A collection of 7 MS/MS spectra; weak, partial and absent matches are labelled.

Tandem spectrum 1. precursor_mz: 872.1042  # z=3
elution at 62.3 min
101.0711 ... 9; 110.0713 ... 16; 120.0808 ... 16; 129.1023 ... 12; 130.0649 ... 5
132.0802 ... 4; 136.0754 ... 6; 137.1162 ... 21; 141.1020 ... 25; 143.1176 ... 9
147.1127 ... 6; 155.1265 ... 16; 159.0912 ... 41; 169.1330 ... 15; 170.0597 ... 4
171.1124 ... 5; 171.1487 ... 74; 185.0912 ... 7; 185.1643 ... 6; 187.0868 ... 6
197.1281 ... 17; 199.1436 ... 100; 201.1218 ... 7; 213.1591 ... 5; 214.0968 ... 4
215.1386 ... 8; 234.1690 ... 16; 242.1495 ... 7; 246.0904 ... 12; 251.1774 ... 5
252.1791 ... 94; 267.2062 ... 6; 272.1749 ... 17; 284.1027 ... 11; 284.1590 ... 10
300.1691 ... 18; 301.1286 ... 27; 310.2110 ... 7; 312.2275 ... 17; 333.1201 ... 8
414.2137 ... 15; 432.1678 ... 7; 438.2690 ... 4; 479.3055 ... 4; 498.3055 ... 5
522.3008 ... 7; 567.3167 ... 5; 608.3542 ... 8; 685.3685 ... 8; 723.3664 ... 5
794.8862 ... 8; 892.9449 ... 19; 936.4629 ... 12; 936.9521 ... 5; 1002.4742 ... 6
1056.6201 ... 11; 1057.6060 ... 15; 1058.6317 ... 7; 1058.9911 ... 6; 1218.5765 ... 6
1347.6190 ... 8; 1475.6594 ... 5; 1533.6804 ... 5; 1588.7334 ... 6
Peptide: VVIWNMSPVLQEDDEK(+8)DENIPK(+8)
Probability: 0.99
Annotated peaks:
ion	m/z
imm. Q	101.07
y1-H2O	137.12
y1	155.13
imm. W	159.09
internal PV-CO	169.13
a2	171.15
internal SP	185.09
internal VI-CO	185.16
internal PV	197.13
b2	199.14
internal VI	213.16
y2-H2O	234.17
internal LQ	242.15
internal NM	246.09
y2	252.18
internal IW-CO	272.17
internal SPV	284.16
internal IW	300.17
internal WN	301.13
internal PVL	310.21
b3	312.23
internal NMS	333.12
internal IWN	414.21
internal WNM	432.17
internal PVLQ	438.27
y4	479.31
b4	498.31
y13^2+	794.89
y15^2+	892.94
y16^2+	936.46
y10	1218.58
y11	1347.62

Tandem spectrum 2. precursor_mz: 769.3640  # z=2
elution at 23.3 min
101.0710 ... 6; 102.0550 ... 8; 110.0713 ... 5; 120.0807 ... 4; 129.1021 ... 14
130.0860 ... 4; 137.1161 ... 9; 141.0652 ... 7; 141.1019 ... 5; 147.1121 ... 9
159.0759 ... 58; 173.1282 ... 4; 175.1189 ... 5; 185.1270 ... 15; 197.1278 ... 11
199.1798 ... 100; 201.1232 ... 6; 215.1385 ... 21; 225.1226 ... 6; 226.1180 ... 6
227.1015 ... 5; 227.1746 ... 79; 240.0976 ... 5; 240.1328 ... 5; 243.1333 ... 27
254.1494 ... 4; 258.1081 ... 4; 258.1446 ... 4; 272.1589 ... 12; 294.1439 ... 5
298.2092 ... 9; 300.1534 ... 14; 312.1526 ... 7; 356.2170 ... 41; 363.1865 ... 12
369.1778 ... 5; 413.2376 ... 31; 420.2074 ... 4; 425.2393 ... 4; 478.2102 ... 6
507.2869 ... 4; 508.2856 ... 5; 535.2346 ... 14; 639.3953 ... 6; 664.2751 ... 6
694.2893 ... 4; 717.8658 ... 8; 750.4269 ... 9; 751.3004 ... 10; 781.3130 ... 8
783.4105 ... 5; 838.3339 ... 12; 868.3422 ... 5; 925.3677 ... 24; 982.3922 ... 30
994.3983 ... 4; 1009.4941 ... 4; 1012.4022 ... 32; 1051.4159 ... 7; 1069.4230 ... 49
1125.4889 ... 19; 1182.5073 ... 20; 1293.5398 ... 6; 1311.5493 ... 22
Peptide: ILELSGSSSED(cam)SEK
Probability: 0.50
Other possibilities: ILELSGSSSE(cam)DSEK - 0.20
The fragments leave the site open.
Annotated peaks, taking the likeliest candidate:
ion	m/z
imm. E	102.06
y1-H2O	129.10
y1-NH3	130.09
y1	147.11
internal LS-CO	173.13
a2	199.18
internal LS	201.12
internal LE-CO	215.14
internal LE-H2O	225.12
b2	227.17
internal LE	243.13
y2-H2O	258.14
b3	356.22
y3	363.19
y4	535.23
y5	664.28
y6	751.30
y7	838.33
y8	925.37
y9	982.39
y10-H2O	1051.42
y10	1069.42
y11	1182.51
y12-H2O	1293.54
y12	1311.55

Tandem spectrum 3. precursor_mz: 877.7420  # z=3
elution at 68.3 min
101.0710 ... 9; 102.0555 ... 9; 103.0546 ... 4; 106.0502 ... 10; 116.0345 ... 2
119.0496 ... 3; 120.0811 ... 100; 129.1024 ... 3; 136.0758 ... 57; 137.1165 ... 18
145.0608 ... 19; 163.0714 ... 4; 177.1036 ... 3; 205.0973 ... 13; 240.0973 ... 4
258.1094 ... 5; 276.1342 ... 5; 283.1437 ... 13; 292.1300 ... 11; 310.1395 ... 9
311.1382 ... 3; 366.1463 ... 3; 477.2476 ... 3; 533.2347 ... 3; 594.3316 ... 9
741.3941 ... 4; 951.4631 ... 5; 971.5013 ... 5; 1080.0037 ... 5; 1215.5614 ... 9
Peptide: K(+8)AEGTVFTEEDFQK(+8)FQQEYFGS
Probability: 0.90
Annotated peaks:
ion	m/z
imm. Q	101.07
imm. E	102.06
y1	106.05
imm. F	120.08
imm. Y	136.08
y2-H2O	145.06
y2	163.07
internal FG-CO	177.10
internal FG	205.10
internal QE-H2O	240.10
internal QE	258.11
internal FQ	276.13
internal YF-CO	283.14
y3-H2O	292.13
y3	310.14
internal YF	311.14
b5-H2O	477.25
internal FQQE	533.23
b6	594.33
b7	741.39
b16^2+	951.46
b9	971.50
b18^2+	1080.00
b11	1215.56

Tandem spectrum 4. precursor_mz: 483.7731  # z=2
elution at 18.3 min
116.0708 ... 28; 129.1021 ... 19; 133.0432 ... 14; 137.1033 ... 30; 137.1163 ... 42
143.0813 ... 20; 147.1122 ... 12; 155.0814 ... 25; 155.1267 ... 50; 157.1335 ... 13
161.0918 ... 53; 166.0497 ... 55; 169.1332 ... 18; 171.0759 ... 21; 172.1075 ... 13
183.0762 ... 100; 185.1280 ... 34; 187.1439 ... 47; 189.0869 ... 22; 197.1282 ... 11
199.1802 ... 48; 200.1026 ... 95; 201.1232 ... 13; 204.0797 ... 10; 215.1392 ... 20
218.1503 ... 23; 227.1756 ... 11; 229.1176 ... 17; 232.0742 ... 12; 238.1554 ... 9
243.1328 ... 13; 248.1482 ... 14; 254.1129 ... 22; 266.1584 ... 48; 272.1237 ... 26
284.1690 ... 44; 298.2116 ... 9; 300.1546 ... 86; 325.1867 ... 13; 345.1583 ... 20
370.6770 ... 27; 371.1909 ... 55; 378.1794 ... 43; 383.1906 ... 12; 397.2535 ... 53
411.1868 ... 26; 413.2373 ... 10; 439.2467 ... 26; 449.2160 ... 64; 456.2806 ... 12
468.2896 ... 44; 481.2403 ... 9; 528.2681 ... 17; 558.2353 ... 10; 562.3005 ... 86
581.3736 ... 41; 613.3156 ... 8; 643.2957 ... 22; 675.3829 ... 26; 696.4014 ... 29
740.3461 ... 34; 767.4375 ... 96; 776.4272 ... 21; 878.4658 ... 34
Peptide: AQADLALEK(+8)
Probability: 0.99
Annotated peaks:
ion	m/z
y1-H2O	137.12
y1	155.13
a2	172.11
b2-NH3	183.08
b2	200.10
b3-NH3	254.11
y2-H2O	266.16
y2	284.17
internal LAL	298.21
internal ADL	300.15
internal ADLA	371.19
y3	397.25
internal DLAL	413.24
y8-H2O^2+	439.25
y4	468.29
b5-H2O	481.24
y5	581.37
y6	696.40
y7	767.44
y8-NH3	878.47

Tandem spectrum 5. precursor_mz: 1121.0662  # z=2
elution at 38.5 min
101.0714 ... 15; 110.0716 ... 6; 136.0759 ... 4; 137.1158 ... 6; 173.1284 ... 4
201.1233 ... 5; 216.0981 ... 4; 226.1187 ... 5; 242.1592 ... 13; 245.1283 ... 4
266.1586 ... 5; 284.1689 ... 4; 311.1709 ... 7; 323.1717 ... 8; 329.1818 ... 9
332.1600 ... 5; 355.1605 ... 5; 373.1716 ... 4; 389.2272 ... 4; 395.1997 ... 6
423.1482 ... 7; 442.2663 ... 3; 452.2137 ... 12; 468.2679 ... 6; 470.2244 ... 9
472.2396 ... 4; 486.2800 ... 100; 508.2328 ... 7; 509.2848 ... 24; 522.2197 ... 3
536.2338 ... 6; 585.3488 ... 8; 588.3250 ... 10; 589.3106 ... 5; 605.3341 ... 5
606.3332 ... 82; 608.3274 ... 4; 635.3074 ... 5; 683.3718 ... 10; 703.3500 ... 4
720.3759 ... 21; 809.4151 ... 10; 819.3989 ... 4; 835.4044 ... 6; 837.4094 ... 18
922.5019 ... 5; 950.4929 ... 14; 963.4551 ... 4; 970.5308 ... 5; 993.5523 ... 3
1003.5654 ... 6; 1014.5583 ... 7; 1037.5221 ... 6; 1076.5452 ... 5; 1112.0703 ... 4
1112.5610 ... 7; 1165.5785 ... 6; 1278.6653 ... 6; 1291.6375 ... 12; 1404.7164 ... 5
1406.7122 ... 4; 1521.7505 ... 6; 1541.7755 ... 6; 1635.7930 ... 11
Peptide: LSQLEEHLSQLQDNPPQEK(+8)
Probability: 0.99
Annotated peaks:
ion	m/z
imm. Q	101.07
imm. H	110.07
y1-H2O	137.12
a2	173.13
b2	201.12
internal SQ	216.10
internal PQ	226.12
y2-H2O	266.16
y2	284.17
b3-H2O	311.17
internal PPQ	323.17
b3	329.18
internal PQE	355.16
y3-NH3	395.20
b4	442.27
internal PPQE	452.21
y4	509.28
y5-H2O	588.33
y5-NH3	589.31
y5	606.33
y6-NH3	703.35
y6	720.38
a7	809.42
b7-H2O	819.40
y7	835.40
b7	837.41
a8	922.50
b8	950.49
y8	963.46
b9	1037.52
y9	1076.55
p-NH3^2+	1112.56
b10	1165.58
b11	1278.67
y11	1291.64
y12	1404.72
b12	1406.71
b13	1521.75
y13	1541.78
b14	1635.79

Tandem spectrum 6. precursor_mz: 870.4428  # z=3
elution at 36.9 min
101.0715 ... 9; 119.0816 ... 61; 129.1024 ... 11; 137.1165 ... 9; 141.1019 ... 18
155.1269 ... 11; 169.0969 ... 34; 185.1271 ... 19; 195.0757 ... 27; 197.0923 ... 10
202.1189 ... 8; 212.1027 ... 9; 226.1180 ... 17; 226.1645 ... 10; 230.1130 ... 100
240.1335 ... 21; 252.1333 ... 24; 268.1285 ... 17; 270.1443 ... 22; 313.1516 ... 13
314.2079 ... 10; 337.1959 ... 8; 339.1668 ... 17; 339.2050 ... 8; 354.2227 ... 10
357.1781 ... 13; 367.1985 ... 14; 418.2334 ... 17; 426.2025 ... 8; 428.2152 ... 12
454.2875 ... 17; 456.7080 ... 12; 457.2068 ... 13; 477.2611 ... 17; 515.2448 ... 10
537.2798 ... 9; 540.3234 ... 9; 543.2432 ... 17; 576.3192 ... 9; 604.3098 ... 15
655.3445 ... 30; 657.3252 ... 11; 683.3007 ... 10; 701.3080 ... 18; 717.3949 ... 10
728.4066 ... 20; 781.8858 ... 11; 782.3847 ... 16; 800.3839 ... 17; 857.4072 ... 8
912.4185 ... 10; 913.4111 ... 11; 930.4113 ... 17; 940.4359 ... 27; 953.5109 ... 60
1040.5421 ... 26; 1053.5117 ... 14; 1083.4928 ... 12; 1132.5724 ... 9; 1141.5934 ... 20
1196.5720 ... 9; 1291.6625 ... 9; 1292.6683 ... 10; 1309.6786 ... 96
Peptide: TQPSSGVDSAVGTLPATSPQSTSVQAK(+8)
Probability: 0.90
Annotated peaks:
ion	m/z
imm. Q	101.07
y1-H2O	137.12
internal PA-CO	141.10
y1	155.13
internal PA	169.10
a2	202.12
b2-H2O	212.10
internal QP	226.12
y2	226.16
b2	230.11
internal PAT-H2O	252.13
internal PAT	270.14
internal QPS	313.15
y3-NH3	337.20
y3	354.22
internal PATS	357.18
internal PSSGV	428.22
y9^2+	477.26
y5	540.32
internal PSSGVD	543.24
y13^2+	655.34
b7	657.33
y7	728.41
b10	930.41
y9	953.51
y10	1040.54
y11	1141.59
y13-H2O	1291.66
y13-NH3	1292.67
y13	1309.68

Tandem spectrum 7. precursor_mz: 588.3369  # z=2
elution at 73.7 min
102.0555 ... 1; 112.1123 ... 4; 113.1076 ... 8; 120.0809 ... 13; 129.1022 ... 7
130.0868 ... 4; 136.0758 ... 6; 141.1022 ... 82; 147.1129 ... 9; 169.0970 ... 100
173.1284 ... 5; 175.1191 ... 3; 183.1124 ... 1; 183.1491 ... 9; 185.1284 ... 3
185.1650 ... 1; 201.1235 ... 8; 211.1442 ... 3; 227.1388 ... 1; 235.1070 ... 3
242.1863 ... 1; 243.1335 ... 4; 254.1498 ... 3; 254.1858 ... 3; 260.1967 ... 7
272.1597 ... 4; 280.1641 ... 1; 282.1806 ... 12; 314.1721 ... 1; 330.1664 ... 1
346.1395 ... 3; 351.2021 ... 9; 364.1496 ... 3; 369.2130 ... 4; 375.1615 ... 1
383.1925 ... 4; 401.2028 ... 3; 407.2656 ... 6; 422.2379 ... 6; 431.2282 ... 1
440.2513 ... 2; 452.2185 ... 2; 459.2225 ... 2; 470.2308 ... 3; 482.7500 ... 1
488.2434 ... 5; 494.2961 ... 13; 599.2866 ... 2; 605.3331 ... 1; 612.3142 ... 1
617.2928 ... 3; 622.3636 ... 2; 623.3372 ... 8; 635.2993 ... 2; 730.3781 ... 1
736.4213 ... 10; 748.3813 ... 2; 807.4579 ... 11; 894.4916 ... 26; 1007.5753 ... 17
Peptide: (+26)-AALSALESFLK
Probability: 0.85
Annotated peaks:
ion	m/z
imm. E	102.06
imm. F	120.08
y1-H2O	129.10
y1-NH3	130.09
a2	141.10
y1	147.11
b2	169.10
internal LS-CO	173.13
internal LS-H2O	183.11
internal AL	185.13
internal LS	201.12
internal SF	235.11
y2-H2O	242.19
internal LE	243.13
internal ALS-H2O	254.15
a3	254.19
y2	260.20
internal ALS	272.16
b3	282.18
internal ALE	314.17
internal LES	330.17
internal ESF-H2O	346.14
b4-H2O	351.20
internal ESF	364.15
b4	369.21
internal SALE	401.20
y3	407.27
b5-H2O	422.24
b5	440.25
y4	494.30
y5-H2O	605.33
y5	623.34
y6	736.42
y7	807.46
y8	894.49
y9	1007.58

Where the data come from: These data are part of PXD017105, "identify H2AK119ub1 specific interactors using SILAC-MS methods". The material is from Homo sapiens. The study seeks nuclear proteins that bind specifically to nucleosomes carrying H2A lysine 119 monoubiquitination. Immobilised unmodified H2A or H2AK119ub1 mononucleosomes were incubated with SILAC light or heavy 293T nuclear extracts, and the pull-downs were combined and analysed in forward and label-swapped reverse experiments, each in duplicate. The proteins had been digested by trypsin. Fragmentation by HCD; spectra measured on Q Exactive.